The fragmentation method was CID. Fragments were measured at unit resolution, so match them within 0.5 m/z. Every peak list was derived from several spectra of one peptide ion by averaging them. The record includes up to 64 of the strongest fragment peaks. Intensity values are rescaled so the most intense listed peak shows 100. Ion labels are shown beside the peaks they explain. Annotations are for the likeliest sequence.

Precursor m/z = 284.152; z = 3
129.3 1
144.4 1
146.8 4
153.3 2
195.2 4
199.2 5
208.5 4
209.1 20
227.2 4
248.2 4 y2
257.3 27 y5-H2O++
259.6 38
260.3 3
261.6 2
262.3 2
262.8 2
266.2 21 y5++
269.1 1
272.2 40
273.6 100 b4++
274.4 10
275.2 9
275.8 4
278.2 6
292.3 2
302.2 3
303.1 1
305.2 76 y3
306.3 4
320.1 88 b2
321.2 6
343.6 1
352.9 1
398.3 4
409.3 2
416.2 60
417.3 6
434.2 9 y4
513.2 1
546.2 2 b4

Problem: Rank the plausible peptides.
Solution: RYPEGTK (secure, 98%)